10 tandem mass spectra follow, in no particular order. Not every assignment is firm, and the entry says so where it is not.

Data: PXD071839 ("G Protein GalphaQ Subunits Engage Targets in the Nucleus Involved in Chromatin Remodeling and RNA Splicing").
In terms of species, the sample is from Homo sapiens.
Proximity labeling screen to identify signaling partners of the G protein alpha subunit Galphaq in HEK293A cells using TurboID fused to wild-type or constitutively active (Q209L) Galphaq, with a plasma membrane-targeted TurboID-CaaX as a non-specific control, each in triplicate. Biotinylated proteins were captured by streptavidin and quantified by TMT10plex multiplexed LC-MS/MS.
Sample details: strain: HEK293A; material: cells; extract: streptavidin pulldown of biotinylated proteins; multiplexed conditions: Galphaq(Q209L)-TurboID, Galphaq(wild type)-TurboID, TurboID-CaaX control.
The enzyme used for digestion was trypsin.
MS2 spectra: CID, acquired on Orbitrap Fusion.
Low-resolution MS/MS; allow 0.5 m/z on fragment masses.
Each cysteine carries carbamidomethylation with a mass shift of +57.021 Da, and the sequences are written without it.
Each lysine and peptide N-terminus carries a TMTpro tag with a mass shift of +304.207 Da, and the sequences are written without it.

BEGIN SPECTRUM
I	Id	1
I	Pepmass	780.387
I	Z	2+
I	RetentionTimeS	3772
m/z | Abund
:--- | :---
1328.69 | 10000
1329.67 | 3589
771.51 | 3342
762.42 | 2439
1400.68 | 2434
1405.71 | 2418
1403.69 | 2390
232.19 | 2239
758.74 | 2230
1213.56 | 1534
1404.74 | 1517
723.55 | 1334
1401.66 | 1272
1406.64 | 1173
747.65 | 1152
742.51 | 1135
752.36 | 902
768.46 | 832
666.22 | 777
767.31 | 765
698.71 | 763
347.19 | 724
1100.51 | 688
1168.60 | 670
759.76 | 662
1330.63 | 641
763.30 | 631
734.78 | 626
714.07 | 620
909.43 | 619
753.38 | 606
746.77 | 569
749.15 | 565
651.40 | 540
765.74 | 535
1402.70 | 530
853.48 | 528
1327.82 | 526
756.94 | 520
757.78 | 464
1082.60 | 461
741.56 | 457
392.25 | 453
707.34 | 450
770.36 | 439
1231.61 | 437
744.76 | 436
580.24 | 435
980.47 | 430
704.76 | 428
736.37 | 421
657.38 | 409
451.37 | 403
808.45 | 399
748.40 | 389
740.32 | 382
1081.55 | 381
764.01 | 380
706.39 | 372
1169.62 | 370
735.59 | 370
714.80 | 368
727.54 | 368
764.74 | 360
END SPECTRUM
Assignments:
y2	232.19
y3	347.19
b1	392.25
a2	451.37
b3	580.24
b4	651.40
y6	707.34
b5	752.36
precursor-H2O(2+)	771.51
y7	808.45
b6	853.48
y8	909.43
y9	980.47
y10	1081.55
b8-H2O	1082.60
b8	1100.51
y11	1168.60
y11 isotope	1169.62
b9	1213.56
b10	1328.69
b10 isotope	1329.67
Possible peptides:
  SSTATTSCIN(+0.98)GR 0.99
Share of listed intensity explained: 45%; Backbone bonds with an ion: 9 of 11; Taxon: Homo sapiens; Stretches of unproven order: S7-C8, G11-R12

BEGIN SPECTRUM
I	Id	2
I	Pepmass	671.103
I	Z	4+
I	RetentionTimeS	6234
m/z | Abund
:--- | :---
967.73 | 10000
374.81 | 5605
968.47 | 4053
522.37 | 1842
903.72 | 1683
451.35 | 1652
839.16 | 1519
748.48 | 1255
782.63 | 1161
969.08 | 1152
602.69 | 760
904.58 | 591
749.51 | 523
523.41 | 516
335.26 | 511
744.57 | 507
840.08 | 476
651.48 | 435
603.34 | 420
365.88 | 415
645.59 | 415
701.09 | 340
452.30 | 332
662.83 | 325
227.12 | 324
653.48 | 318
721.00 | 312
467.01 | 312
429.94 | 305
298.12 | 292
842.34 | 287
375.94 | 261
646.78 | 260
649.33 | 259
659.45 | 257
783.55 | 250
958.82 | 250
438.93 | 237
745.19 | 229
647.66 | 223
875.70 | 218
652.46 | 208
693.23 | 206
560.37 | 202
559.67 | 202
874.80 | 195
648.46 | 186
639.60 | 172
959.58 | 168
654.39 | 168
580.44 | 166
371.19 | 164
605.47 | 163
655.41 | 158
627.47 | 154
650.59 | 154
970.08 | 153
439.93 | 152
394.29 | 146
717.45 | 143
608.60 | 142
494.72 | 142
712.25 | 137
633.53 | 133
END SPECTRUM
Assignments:
y4(2+)	374.81
y1	451.35
y1 isotope	452.30
y2	522.37
y2 isotope	523.41
b10(2+)	701.09
y4	748.48
y4 isotope	749.51
b11(2+)	782.63
b12(2+)	839.16
b13(2+)	903.72
b14(2+)	967.73
Possible peptides:
  SNVCIN(+0.98)GNHVYLEQPEAK 0.70
  SNVCINGN(+0.98)HVYLEQPEAK 0.15
Taxon: Homo sapiens

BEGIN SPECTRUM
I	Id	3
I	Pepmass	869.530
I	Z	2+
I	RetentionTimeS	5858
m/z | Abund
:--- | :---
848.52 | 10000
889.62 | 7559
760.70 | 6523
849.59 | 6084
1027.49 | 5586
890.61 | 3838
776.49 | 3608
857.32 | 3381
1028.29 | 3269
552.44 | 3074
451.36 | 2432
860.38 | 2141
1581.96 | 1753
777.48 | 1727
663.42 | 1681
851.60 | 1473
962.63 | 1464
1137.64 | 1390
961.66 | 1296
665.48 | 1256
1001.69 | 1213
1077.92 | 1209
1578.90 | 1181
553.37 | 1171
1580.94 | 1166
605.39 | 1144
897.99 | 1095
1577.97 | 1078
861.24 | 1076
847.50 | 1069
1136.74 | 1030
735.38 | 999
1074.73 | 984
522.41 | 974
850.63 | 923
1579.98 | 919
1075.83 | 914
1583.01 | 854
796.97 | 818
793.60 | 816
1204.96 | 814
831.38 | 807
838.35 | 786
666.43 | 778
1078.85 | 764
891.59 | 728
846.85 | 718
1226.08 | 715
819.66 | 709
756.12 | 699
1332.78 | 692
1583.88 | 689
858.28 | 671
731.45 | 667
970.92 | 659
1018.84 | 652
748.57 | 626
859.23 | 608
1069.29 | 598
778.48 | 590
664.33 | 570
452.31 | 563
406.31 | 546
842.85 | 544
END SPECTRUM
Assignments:
b1	406.31
y1	451.36
y1 isotope	452.31
y2	522.41
b3	663.42
b3 isotope	664.33
a4	748.57
b4	776.49
b4 isotope	777.48
y5	848.52
y5 isotope	849.59
precursor-H2O(2+)	860.38
b5	889.62
b5 isotope	890.61
y6	961.66
y7	1074.73
Possible peptides:
  TQEIIPTQAK selected as M+1 0.90
  TQEIIPTQ(+0.98)AK 0.10
Share of listed intensity explained: 42%; Backbone bonds with an ion: 6 of 9; Taxon: Homo sapiens; Stretches of unproven order: Q2-E3, P6-Q8

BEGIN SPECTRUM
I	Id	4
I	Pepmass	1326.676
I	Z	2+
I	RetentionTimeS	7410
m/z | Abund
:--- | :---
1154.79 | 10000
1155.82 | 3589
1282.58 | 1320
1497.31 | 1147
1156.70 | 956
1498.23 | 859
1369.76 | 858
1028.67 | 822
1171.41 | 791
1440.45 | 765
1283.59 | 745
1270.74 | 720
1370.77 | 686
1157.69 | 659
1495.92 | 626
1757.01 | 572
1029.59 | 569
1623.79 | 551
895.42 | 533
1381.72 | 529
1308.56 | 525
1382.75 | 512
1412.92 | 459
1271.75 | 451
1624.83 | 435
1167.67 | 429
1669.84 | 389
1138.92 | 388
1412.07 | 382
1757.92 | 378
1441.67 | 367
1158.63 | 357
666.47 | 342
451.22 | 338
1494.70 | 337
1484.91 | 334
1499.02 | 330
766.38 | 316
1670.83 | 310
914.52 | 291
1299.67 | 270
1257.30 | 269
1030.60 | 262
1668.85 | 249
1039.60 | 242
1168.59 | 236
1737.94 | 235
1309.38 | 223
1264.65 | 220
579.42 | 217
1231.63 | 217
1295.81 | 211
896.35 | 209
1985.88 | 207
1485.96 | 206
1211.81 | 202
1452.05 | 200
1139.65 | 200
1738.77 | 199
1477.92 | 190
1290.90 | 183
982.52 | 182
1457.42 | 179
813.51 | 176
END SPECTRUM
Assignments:
y2	579.42
y3	666.47
b5	766.38
y4	813.51
b6	895.42
b6 isotope	896.35
y5	914.52
b7	982.52
y6	1028.67
y6 isotope	1029.59
b8	1039.60
y7	1157.69
y7 isotope	1158.63
b9	1167.67
b9 isotope	1168.59
b10-H2O	1264.65
y8	1270.74
y8 isotope	1271.75
b10	1282.58
b10 isotope	1283.59
y9	1369.76
y9 isotope	1370.77
b11	1381.72
b11 isotope	1382.75
y10	1484.91
y10 isotope	1485.96
b12	1494.70
b13	1623.79
b13 isotope	1624.83
y12	1669.84
y12 isotope	1670.83
b14	1737.94
b14 isotope	1738.77
y13	1757.01
y13 isotope	1757.92
b16	1985.88
Possible peptides:
  SSSAEESGQDVLENTFSQK selected as M+1 0.99
Share of listed intensity explained: 39%; Backbone bonds with an ion: 13 of 18; Taxon: Homo sapiens; Stretches of unproven order: S1-E5, Q18-K19

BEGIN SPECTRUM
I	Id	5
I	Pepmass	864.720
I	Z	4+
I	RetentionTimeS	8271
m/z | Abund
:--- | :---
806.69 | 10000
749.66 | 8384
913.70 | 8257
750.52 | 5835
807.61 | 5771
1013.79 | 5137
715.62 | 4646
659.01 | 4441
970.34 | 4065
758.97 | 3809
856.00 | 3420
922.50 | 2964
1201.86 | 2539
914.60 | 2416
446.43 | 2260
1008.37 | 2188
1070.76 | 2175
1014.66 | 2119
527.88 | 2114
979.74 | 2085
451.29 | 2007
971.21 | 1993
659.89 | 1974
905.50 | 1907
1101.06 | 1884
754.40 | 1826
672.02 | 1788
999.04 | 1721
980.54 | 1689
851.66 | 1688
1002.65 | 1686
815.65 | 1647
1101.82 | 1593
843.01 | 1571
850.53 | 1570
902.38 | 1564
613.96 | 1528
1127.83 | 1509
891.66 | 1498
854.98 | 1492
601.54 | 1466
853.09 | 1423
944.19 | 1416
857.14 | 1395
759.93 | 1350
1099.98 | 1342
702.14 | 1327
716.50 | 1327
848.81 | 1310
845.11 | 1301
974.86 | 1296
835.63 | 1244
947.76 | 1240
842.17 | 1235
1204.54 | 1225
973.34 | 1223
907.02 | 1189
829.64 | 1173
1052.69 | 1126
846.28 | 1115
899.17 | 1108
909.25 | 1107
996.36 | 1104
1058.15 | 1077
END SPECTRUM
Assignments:
b5(2+)	446.43
y1	451.29
b6(2+)	527.88
b7(2+)	601.54
b8(2+)	659.01
b9(2+)	715.62
y8(2+)	749.66
b4	754.40
b10(2+)	758.97
y9(2+) or b11-H2O(2+)	806.69
b11(2+)	815.65
b5	891.66
y11(2+)	913.70
b13(2+)	922.50
y12(2+)	970.34
b14(2+) or y3-NH3	979.74
y13(2+)	1013.79
y15(2+)	1127.83
Possible peptides:
  SQYAHYFDLSLVN(+0.98)NGVDETLKK selected as M+1 0.45
  SQYAHYFDLSLVNN(+0.98)GVDETLKK selected as M+1 0.45
Taxon: Homo sapiens

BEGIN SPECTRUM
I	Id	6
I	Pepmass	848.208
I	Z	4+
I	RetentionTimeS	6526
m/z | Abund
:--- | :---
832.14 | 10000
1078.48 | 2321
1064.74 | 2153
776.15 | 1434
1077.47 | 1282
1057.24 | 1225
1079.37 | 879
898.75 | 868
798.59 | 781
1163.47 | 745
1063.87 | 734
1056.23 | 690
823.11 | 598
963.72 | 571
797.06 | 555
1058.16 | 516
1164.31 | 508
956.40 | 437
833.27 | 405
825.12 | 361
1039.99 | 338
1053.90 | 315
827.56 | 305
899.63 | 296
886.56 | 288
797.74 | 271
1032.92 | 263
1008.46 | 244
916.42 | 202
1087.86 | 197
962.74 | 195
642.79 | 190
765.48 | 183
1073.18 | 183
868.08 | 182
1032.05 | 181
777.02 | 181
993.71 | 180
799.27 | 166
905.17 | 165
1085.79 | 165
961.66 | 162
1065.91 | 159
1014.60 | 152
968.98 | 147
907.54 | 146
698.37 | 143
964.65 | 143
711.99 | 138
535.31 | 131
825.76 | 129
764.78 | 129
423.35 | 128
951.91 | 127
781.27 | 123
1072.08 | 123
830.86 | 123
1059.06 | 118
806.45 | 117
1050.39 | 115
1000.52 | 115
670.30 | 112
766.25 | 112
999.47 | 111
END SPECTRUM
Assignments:
y16(3+) or y12(2+)	776.15
b8(2+)	797.06
y5-H2O	886.56
y14(2+)	898.75
b5	916.42
y16(2+)	1163.47
Possible peptides:
  TEYM(+15.99)AFPKPFESSSSIGAEKPR selected as M+2 0.99
Share of listed intensity explained: 12%; Backbone bonds with an ion: 3 of 21; Taxon: Homo sapiens; Stretches of unproven order: T1-A5, P7-K8, P9-R22

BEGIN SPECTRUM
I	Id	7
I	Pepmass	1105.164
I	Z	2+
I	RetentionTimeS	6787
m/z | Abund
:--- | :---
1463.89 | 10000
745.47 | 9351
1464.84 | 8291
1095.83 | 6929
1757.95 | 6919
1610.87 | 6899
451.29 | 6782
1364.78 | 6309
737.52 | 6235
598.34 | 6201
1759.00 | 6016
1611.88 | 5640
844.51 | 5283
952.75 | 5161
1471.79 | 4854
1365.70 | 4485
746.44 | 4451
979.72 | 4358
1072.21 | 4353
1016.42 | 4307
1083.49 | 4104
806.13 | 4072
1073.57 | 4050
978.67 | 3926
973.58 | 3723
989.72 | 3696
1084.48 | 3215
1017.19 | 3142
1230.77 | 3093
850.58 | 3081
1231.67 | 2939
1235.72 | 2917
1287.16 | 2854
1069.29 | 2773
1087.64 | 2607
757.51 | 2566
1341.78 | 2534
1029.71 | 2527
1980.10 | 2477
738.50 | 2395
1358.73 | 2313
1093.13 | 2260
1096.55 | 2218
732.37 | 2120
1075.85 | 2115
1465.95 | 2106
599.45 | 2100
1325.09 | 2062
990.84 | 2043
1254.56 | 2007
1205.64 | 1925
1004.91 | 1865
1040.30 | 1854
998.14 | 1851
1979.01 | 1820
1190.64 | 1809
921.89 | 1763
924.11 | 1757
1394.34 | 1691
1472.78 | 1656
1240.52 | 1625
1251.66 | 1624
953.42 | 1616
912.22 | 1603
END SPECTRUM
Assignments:
y1	451.29
y2	598.34
y2 isotope	599.45
b7(2+)	732.37
b1	737.52
b1 isotope	738.50
y3	745.47
y3 isotope	746.44
b8(2+)	806.13
y4	844.51
b2	850.58
y5	973.58
b3	978.67
precursor-H2O(2+)	1095.83
y7	1230.77
y7 isotope	1231.67
b5	1235.72
y8-NH3	1341.78
y8	1358.73
b6	1364.78
b6 isotope	1365.70
b7	1463.89
b7 isotope	1464.84
y9	1471.79
y9 isotope	1472.78
b8	1610.87
b8 isotope	1611.88
b9	1757.95
b9 isotope	1759.00
Possible peptides:
  KLQEQEVFFK selected as M+1 0.99
Share of listed intensity explained: 61%; Backbone bonds with an ion: 8 of 9; Taxon: Homo sapiens; Stretches of unproven order: E4-Q5

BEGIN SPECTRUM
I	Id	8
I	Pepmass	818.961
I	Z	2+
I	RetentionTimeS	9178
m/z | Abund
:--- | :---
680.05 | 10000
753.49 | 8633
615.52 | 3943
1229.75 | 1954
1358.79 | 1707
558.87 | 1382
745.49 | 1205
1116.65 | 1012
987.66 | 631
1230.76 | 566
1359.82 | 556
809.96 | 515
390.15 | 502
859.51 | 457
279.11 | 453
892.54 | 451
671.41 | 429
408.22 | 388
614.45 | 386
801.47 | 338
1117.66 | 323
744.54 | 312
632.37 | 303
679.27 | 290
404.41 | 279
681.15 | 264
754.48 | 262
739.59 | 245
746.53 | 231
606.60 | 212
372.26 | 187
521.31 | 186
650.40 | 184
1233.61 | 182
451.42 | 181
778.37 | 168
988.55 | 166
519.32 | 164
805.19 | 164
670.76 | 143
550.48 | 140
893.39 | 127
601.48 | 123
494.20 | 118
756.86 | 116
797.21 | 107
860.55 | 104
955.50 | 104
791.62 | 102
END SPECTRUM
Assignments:
y2	279.11
y3-H2O	390.15
b1	404.41
y3	408.22
b2	519.32
y4	521.31
b3-H2O	614.45
b4	745.49
b4 isotope	746.53
precursor-H2O(2+)	809.96
b5	859.51
b5 isotope	860.55
y7	892.54
y7 isotope	893.39
b6	987.66
b7	1116.65
b7 isotope	1117.66
b8	1229.75
b8 isotope	1230.76
b9	1358.79
b9 isotope	1359.82
Possible peptides:
  VDLLNQEIEFL 0.99
Share of listed intensity explained: 30%; Backbone bonds with an ion: 8 of 10; Taxon: Homo sapiens; Specificity: one end was not made by the enzyme; Stretches of unproven order: F10-L11

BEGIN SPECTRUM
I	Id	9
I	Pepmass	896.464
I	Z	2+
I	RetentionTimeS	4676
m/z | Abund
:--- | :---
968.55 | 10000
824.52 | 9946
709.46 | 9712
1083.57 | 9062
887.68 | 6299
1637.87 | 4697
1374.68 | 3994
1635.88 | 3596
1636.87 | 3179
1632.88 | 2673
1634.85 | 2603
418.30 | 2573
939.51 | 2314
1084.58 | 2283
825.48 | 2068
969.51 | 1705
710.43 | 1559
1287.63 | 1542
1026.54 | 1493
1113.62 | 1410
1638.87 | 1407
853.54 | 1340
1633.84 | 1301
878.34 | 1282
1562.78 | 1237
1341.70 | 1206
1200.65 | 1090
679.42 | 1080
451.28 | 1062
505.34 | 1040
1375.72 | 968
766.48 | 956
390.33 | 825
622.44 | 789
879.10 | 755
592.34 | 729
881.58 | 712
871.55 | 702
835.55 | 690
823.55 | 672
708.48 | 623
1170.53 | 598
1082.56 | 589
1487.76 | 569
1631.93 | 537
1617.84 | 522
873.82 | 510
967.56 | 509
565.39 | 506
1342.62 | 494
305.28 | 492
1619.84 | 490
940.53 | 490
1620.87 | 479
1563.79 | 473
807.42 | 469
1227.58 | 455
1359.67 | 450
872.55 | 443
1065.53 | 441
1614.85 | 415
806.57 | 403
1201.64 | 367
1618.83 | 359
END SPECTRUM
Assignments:
a1	390.33
b1	418.30
y1	451.28
b2	505.34
y2	565.39
b3	592.34
y3	622.44
b4	679.42
y4	709.46
y4 isotope	710.43
b5	766.48
y5-H2O	806.57
y5-NH3	807.42
y5	824.52
y5 isotope	825.48
b6-H2O	835.55
b6	853.54
precursor-H2O(2+)	887.68
y6	939.51
b7	968.55
b7 isotope	969.51
y7	1026.54
b8-H2O	1065.53
b8	1083.57
b8 isotope	1084.58
y8	1113.62
b9	1170.53
y9	1200.65
y9 isotope	1201.64
b10	1227.58
y10	1287.63
b11	1341.70
b11 isotope	1342.62
y11	1374.68
y11 isotope	1375.72
Possible peptides:
  LSSSSSN(+0.98)DSGNK 0.98
Share of listed intensity explained: 71%; Backbone bonds with an ion: 11 of 11; Taxon: Homo sapiens; Stretches of unproven order: none

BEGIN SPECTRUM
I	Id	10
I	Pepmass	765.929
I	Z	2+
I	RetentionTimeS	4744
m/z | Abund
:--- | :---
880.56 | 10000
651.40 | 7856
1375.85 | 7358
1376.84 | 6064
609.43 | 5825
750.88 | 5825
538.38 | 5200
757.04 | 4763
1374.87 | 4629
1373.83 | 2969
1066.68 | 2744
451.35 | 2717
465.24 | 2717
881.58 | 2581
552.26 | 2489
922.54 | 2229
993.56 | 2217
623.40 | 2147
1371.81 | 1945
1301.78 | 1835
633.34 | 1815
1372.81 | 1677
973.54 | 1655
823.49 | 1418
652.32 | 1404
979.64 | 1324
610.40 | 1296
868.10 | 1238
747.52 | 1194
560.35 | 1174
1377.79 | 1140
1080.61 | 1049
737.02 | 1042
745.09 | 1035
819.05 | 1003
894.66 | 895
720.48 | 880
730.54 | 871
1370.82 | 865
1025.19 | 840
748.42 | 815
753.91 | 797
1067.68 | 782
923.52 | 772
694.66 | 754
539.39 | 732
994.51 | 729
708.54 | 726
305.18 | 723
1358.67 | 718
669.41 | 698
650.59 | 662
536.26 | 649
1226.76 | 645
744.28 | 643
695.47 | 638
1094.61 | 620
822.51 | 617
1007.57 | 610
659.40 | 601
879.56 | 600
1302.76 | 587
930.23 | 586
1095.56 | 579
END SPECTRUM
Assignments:
y1	451.35
b1	465.24
y2	538.38
y2 isotope	539.39
b2	552.26
y3	609.43
y3 isotope	610.40
a3	623.40
b3-H2O	633.34
b3	651.40
b3 isotope	652.32
y4	708.54
y5-H2O	747.52
precursor-H2O(2+)	757.04
b5	823.49
y6	880.56
y6 isotope	881.58
b6	922.54
b6 isotope	923.52
y7	979.64
b7	993.56
b7 isotope	994.51
y8	1066.68
y8 isotope	1067.68
b8	1080.61
Possible peptides:
  CSVN(+0.98)GVASK 0.95
Share of listed intensity explained: 54%; Backbone bonds with an ion: 7 of 8; Taxon: Homo sapiens; Stretches of unproven order: N4-G5